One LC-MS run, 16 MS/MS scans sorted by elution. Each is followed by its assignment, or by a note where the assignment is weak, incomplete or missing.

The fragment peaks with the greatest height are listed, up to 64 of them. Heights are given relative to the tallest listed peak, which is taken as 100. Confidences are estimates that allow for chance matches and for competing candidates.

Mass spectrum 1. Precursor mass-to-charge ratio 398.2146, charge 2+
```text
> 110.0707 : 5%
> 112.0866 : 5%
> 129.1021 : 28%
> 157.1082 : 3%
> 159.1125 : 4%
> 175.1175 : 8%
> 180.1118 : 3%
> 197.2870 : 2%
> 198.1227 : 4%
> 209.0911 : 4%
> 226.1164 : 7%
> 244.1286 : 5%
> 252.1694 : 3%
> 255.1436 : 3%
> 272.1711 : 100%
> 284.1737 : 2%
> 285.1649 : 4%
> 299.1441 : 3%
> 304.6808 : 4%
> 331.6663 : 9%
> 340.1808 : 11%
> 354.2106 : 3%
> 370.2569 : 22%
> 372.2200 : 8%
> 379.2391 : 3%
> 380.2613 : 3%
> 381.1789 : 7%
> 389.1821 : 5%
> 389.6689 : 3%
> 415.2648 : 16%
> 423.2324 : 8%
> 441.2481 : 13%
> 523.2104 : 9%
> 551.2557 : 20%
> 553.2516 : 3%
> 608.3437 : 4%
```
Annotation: 175.1175: y1 +R; 157.1082: y1-H2O; 110.0707: immonium H; 112.0866: immonium R-NH3
Possible identities:
* KGHSGPGR | doubtful

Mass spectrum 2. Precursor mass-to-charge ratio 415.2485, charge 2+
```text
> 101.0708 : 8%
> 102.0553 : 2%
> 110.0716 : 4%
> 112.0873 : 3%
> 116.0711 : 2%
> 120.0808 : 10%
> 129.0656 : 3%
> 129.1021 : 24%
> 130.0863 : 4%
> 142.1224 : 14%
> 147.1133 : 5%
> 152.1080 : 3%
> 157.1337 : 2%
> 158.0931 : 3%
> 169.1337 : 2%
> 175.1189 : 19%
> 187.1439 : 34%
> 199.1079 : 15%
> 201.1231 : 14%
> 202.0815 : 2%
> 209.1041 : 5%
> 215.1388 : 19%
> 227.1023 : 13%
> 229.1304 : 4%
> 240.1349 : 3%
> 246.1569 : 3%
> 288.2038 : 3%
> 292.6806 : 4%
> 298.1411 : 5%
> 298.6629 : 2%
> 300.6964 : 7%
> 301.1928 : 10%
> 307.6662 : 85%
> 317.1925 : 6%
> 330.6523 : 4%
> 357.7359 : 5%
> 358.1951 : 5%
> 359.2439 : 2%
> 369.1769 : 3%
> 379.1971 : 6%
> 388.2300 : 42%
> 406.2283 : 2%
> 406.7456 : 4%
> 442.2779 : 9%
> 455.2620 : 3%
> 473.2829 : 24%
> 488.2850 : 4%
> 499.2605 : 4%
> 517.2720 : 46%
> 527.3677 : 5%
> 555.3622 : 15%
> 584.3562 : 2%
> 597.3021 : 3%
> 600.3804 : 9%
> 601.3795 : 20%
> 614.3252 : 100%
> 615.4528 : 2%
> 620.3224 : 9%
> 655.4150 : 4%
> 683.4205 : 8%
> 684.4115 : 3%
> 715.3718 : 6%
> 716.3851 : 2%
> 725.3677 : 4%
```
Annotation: 175.1189: y1 +R; 288.2038: y2 +I; 473.2829: y4 +GQ; 601.3795: y5 +K; 301.1928: y5²⁺; 357.7359: y6²⁺ +I; 158.0931: y1-NH3; 584.3562: y5-NH3; 292.6806: y5-NH3²⁺; 199.1079: b4-NH3²⁺; 201.1231: a2; 101.0708: immonium Q; 112.0873: immonium R-NH3
Possible identities:
* DIKGQIR | leaning
Further peaks fit a co-eluting peptide: ITPEAAAR, 2+, precursor 414.73. Ions: 215.1388: b2; 246.1569: y2; 317.1925: y3; 388.2300: y4; 517.2720: y5; 614.3252: y6; 715.3718: y7

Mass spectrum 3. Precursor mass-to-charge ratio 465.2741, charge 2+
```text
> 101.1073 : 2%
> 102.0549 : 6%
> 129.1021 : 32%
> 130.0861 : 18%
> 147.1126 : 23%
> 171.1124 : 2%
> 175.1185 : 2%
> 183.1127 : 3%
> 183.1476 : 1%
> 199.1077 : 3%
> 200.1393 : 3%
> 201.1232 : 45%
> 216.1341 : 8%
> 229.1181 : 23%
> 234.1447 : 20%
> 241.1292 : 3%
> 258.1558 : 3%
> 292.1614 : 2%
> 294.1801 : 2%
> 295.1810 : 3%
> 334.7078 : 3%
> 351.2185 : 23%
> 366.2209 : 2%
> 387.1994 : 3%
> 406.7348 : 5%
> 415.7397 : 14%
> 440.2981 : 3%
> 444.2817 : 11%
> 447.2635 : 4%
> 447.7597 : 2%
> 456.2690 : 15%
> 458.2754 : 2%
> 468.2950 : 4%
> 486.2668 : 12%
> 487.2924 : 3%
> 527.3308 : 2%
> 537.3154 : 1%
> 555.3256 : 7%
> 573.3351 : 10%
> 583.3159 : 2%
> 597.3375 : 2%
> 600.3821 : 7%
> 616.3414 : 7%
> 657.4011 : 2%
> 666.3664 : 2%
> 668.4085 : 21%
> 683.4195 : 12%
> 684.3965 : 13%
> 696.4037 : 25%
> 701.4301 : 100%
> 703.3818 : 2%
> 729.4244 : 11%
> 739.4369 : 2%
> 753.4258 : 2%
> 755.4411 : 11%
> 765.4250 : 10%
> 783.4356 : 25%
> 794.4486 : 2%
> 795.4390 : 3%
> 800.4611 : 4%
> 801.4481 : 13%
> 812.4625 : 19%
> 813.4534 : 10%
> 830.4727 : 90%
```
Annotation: no ion series assigned
Possible identities: unassigned

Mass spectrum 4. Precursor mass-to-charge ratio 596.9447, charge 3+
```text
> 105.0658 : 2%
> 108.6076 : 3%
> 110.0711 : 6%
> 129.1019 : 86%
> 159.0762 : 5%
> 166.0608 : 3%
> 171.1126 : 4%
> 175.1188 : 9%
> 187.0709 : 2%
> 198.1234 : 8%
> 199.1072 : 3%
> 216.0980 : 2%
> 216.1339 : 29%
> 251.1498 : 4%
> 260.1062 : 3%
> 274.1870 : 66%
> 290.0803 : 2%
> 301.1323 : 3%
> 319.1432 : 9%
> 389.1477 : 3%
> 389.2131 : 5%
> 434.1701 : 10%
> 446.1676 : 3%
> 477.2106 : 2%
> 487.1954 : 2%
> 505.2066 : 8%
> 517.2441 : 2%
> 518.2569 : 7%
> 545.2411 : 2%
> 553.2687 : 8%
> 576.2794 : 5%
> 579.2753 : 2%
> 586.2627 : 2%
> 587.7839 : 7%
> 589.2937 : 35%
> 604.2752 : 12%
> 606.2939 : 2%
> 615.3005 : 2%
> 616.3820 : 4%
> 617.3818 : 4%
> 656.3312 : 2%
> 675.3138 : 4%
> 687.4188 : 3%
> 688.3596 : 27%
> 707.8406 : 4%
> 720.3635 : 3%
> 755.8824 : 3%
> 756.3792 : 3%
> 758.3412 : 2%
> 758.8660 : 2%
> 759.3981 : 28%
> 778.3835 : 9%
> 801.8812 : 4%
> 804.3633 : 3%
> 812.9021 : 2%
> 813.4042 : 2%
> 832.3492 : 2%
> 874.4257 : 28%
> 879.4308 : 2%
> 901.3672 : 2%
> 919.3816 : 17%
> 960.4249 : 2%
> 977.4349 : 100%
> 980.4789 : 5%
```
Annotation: no ion series assigned
Possible identities: unknown
A peptide near this m/z would explain some peaks: SKCDAVAEDVR, 2+, precursor 596.79. Ions: 175.1188: y1; 216.1339: b2; 274.1870: y2; 319.1432: b3; 389.2131: y3; 434.1701: b4; 505.2066: b5; 518.2569: y4; 589.2937: y5; 604.2752: b6; 675.3138: b7; 688.3596: y6; 759.3981: y7; 874.4257: y8; 919.3816: b9; 977.4349: y9

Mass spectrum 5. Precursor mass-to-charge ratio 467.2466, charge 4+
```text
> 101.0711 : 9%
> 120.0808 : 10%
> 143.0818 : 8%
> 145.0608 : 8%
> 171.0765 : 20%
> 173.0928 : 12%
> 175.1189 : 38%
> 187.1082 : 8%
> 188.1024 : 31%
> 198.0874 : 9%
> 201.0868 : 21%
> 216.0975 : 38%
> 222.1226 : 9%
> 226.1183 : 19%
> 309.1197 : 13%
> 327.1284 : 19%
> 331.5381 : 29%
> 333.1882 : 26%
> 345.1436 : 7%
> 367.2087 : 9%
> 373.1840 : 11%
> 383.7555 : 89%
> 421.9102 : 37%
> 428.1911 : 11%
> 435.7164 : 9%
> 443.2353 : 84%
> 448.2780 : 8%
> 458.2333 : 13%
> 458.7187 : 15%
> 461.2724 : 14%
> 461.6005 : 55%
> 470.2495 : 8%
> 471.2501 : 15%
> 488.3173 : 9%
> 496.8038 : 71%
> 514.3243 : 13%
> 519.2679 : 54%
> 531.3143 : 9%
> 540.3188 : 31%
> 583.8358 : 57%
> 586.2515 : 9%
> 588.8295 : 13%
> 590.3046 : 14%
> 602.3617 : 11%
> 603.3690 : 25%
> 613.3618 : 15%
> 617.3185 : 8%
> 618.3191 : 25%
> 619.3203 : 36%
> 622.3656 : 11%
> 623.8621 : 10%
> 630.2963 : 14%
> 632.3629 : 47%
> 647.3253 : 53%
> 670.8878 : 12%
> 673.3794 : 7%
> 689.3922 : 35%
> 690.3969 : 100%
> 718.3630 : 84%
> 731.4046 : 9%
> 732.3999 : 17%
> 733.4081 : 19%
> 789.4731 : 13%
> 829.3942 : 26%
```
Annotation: no ion series assigned
Possible identities: none found

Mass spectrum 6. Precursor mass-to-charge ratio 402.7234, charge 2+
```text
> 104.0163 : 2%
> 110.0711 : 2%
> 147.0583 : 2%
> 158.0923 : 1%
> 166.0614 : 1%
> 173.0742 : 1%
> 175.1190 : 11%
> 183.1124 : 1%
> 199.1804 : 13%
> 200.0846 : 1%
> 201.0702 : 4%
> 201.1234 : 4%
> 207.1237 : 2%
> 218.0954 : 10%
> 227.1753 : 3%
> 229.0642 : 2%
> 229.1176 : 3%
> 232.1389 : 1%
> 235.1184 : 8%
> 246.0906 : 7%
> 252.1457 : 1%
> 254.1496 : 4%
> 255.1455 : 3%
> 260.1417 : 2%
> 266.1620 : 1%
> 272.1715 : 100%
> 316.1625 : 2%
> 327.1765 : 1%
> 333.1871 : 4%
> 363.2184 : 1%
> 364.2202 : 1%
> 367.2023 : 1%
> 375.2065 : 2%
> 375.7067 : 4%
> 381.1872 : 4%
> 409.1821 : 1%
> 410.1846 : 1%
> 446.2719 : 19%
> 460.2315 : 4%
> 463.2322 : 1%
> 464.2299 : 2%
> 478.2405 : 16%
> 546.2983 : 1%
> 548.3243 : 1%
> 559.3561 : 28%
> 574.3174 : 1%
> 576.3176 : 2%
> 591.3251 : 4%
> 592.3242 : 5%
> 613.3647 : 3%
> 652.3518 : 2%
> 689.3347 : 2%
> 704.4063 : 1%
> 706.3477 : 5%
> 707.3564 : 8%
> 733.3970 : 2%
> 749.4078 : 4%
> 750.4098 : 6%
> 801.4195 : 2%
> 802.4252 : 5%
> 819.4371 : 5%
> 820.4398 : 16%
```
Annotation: 175.1190: y1 +R; 446.2719: y4 +SAL; 559.3561: y5 +L; 246.0906: b3 +GGM; 158.0923: y1-NH3; 218.0954: a3
Possible identities:
* GGMLSALR | tentative

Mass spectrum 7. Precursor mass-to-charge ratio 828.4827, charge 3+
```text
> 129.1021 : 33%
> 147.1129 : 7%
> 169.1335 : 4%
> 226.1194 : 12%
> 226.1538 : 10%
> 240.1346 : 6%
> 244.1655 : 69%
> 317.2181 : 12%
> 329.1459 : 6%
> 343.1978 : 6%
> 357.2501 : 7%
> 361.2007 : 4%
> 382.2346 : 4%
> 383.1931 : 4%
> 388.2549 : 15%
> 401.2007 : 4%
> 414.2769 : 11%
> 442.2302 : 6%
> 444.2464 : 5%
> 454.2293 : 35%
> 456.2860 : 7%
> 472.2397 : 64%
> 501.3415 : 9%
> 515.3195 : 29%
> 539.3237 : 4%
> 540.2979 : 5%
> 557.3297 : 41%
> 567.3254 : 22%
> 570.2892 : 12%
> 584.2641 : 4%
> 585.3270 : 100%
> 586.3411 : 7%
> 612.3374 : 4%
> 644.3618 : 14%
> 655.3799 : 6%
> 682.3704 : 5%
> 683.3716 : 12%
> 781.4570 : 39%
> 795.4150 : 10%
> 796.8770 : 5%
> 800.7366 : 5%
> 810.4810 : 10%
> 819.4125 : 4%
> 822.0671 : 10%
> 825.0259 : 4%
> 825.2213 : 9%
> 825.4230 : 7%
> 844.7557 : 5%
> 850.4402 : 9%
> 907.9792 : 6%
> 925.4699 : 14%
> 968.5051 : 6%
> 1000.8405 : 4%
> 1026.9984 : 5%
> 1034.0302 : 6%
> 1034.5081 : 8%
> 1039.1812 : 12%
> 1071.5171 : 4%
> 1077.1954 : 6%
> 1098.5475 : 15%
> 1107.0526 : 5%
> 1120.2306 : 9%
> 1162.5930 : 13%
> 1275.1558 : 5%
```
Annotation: no ion series assigned
Possible identities: unidentified

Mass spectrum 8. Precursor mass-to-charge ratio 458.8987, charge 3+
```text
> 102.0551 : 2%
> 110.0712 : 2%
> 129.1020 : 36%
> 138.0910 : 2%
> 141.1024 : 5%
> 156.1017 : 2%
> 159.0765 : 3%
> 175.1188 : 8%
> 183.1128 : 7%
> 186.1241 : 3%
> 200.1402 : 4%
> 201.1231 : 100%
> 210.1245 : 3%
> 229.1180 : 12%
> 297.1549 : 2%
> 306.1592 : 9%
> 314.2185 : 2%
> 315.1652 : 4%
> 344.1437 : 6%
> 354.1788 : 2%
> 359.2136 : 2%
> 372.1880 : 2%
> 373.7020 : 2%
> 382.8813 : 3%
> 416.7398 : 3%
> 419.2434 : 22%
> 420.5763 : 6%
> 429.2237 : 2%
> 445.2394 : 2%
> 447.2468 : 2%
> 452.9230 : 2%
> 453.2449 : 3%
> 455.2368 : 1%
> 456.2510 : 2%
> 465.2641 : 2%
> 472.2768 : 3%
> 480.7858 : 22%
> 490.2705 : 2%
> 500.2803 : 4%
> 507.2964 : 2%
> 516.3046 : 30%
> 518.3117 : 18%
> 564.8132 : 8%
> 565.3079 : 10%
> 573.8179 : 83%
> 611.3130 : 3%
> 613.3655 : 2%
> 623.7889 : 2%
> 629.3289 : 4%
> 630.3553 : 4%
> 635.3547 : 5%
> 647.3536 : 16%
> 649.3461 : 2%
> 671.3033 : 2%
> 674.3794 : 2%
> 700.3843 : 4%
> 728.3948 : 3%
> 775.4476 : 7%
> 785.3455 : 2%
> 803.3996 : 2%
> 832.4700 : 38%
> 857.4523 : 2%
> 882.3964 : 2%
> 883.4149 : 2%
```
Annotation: 175.1188: y1 +R; 671.3033: y5; 785.3455: y6 +N; 882.3964: y7 +P; 623.7889: y11²⁺; 200.1402: b2 +KA; 183.1128: b2-NH3; 110.0712: immonium H
Possible identities:
* KAGVHPNMMSFR | leaning
Further peaks fit a co-eluting peptide: DLDAKGKEVLMR, 3+, precursor 458.92. Ions: 229.1180: b2; 306.1592: y2; 344.1437: b3; 419.2434: y3; 518.3117: y4; 647.3536: y5; 728.3948: b7; 775.4476: y6; 832.4700: y7

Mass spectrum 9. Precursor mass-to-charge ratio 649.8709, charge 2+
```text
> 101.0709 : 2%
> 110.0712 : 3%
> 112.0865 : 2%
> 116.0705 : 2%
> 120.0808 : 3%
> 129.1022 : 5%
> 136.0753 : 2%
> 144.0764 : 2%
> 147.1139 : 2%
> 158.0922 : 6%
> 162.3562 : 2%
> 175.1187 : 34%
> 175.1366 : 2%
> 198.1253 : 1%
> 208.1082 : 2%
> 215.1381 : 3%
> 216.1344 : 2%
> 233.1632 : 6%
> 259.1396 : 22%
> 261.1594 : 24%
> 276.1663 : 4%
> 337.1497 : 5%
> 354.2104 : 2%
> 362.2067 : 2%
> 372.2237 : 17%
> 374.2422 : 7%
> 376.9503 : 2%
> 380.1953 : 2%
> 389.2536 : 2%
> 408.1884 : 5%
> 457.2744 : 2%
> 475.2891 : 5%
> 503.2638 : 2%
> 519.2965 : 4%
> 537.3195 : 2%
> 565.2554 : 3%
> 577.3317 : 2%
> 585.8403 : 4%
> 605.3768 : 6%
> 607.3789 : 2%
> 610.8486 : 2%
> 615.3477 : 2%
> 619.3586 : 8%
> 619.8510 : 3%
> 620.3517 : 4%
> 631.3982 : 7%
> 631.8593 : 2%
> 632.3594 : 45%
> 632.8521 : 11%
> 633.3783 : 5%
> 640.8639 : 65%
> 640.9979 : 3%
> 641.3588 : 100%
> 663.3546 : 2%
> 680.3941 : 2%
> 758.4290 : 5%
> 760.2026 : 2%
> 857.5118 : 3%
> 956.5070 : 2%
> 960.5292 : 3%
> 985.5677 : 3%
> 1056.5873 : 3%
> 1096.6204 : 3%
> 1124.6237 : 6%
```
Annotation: no ion series assigned
Possible identities: unknown

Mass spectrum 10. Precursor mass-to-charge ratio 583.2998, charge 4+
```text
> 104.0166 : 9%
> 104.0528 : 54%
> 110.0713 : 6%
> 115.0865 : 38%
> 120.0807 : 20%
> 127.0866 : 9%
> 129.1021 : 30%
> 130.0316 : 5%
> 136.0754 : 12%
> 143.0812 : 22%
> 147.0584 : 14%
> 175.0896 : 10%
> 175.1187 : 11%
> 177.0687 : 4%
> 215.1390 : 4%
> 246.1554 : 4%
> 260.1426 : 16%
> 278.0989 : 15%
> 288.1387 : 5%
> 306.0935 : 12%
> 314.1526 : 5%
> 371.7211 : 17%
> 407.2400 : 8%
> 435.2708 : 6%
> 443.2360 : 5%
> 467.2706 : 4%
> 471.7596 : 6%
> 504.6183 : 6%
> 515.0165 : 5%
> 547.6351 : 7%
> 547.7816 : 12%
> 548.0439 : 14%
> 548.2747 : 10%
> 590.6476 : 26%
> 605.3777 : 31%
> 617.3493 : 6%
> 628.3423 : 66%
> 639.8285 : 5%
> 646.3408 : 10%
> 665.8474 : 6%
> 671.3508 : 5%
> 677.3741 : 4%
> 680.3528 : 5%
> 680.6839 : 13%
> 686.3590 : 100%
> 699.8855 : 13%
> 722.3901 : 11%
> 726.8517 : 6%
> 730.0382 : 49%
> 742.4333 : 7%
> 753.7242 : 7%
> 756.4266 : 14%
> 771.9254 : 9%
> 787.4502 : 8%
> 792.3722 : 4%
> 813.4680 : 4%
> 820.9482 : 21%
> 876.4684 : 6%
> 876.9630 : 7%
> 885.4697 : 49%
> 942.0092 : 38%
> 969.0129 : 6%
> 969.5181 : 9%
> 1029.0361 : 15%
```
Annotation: no ion series assigned
Possible identities: not identified

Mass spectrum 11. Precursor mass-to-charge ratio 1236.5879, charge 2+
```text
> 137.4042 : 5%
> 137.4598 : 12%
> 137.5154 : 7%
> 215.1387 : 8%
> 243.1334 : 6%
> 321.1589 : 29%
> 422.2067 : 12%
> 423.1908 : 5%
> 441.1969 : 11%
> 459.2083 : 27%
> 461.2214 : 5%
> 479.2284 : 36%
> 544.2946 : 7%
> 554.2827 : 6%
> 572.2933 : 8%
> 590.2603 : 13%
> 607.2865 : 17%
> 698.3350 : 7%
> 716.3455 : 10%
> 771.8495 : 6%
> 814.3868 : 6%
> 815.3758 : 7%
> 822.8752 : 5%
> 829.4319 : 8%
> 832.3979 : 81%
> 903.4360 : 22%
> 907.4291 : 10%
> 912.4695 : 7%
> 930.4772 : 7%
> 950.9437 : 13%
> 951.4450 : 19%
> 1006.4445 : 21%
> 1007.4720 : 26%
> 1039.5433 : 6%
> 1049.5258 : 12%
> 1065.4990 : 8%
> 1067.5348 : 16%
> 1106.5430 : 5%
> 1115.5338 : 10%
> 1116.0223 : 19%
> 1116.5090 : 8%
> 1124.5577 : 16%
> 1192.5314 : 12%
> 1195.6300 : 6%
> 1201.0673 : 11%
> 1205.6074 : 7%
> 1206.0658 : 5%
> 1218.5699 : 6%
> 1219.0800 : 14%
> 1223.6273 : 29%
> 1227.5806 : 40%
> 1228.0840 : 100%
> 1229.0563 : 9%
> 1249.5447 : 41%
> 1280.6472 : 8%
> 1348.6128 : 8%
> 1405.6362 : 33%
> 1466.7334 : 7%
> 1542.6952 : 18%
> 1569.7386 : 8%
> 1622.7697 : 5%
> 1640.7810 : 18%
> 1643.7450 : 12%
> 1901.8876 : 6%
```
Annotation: no ion series assigned
Possible identities: unassigned

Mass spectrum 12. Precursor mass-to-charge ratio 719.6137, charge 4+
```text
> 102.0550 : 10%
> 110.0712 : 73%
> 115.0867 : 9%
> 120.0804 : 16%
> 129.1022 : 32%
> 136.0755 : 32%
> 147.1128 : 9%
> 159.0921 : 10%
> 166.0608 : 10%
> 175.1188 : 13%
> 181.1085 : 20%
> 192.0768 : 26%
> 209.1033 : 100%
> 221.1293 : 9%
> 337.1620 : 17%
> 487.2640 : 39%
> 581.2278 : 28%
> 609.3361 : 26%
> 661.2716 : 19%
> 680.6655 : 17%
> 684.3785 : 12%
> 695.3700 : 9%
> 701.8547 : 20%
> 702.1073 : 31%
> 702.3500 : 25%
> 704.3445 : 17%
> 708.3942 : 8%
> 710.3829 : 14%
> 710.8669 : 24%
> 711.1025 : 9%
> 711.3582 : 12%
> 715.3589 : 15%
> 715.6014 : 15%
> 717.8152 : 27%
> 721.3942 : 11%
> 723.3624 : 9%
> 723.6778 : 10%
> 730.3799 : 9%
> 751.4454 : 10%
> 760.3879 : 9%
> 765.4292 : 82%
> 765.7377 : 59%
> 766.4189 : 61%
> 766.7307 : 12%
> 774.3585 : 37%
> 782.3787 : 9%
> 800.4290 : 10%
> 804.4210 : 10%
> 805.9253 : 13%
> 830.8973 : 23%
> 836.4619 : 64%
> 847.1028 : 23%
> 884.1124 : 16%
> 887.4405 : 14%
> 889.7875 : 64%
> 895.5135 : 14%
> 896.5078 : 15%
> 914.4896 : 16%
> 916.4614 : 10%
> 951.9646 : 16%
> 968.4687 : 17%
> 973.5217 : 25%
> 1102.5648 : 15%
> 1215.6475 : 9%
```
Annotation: 175.1188: y1 +R; 609.3361: y5; 765.4292: y7 +GV; 836.4619: y8 +A; 973.5217: y9 +H; 487.2640: y9²⁺; 1102.5648: y10 +E; 1215.6475: y11 +L; 765.7377: y20³⁺; 847.1028: y22³⁺ +ED; 889.7875: y23³⁺ +Q; 701.8547: y24⁴⁺ +H; 209.1033: b2 +AH; 337.1620: b3 +Q; 581.2278: b5 +ED; 661.2716: b11²⁺; 717.8152: b12²⁺ +L; 774.3585: b13²⁺ +L; 830.8973: b14²⁺ +L; 887.4405: b15²⁺ +L; 951.9646: b16²⁺ +E; 680.6655: b17³⁺ +H; 704.3445: b18³⁺ +A; 181.1085: a2; 715.3589: precursor-NH3⁴⁺; 102.0550: immonium E; 110.0712: immonium H; 136.0755: immonium Y; 702.1073: y24⁴⁺ M+1
Possible identities:
* AHQEDPDRENELLLLEHAGVYTIGR | confident
Formula: C124H195N37O42; Bond coverage: 14 of 24; Organism: Akkermansia muciniphila

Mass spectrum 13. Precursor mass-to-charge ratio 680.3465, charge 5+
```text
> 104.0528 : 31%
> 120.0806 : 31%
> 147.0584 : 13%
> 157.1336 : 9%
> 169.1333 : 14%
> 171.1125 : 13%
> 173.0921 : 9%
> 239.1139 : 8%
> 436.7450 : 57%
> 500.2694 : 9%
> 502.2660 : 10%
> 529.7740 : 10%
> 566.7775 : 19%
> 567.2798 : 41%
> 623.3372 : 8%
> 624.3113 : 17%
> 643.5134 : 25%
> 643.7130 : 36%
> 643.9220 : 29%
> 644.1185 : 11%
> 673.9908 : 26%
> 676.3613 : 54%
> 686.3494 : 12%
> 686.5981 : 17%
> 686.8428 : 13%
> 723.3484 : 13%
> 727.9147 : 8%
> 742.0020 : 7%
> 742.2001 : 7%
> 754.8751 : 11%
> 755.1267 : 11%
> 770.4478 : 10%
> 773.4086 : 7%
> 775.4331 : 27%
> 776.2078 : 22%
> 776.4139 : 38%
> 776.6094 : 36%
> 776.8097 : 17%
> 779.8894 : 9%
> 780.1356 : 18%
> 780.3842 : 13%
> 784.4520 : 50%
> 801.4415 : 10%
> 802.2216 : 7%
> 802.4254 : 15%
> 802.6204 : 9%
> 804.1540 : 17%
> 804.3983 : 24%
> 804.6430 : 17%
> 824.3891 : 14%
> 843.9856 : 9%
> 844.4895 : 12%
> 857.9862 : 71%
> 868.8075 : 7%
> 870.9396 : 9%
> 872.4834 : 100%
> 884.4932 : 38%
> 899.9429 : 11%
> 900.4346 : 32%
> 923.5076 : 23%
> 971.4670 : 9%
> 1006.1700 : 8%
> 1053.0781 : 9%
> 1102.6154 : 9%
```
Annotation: no ion series assigned
Possible identities: no peptide assigned

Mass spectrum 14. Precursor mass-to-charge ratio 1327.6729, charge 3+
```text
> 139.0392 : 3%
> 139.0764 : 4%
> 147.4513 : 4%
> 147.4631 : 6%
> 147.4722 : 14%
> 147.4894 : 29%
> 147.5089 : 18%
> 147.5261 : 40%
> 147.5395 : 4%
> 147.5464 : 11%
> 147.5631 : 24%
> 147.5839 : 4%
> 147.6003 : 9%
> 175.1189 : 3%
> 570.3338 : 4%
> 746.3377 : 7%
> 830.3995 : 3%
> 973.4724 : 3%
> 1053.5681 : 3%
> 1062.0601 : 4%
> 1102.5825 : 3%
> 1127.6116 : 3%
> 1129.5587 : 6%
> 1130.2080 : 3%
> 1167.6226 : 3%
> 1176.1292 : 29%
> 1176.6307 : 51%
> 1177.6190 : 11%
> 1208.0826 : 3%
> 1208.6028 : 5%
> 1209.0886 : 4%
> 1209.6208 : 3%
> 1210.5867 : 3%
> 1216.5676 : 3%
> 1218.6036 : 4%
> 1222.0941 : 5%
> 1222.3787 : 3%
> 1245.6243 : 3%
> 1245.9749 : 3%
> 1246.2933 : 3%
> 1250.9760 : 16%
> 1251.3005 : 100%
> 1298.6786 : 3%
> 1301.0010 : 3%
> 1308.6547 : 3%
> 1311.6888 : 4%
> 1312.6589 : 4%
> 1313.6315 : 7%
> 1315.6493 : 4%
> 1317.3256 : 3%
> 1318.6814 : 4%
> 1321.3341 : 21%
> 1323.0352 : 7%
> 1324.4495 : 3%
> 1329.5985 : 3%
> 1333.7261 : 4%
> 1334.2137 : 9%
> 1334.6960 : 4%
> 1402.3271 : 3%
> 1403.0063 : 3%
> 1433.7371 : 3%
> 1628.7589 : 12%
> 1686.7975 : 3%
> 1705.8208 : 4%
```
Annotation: no ion series assigned
Possible identities: unidentified

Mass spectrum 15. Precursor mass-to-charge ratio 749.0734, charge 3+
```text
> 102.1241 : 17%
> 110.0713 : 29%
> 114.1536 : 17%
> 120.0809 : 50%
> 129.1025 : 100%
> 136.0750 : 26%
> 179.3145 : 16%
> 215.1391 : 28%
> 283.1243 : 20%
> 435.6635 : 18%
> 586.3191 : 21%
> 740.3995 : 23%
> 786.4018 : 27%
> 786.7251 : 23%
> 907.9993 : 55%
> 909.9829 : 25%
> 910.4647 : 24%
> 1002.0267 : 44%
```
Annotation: no ion series assigned
Possible identities: no confident match

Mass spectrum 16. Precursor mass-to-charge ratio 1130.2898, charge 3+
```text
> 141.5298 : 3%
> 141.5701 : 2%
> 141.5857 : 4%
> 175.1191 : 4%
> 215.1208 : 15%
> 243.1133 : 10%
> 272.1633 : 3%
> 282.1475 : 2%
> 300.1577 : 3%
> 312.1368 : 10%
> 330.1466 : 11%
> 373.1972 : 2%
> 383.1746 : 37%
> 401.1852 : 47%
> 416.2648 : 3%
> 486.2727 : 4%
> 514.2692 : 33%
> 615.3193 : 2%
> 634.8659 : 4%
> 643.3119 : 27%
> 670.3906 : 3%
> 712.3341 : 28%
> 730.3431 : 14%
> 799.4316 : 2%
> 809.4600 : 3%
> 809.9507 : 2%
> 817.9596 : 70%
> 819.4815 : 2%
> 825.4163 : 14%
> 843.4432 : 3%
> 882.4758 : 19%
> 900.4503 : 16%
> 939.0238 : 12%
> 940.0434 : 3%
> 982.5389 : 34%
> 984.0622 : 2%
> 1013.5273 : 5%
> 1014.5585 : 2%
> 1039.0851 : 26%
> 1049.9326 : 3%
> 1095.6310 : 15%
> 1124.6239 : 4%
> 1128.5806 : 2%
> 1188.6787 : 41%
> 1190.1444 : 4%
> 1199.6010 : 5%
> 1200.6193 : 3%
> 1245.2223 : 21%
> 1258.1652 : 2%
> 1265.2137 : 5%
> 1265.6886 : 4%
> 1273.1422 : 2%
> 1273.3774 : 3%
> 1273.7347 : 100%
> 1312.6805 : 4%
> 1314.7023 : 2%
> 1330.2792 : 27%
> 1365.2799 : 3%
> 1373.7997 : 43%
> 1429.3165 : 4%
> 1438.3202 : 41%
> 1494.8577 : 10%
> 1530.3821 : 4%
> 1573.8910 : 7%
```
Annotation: no ion series assigned
Possible identities: no confident match

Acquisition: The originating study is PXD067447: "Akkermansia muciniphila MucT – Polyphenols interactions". The analysed material came from Akkermansia muciniphila ATCC BAA-835. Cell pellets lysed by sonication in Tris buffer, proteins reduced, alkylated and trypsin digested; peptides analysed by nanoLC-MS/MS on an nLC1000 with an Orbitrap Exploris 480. Experimental condition: strain: MucT (ATCC BAA-835); material: cells; medium: basal medium; treatment: vehicle control; time: 21 h. Protease used: trypsin. Setup: Orbitrap Exploris 480, HCD.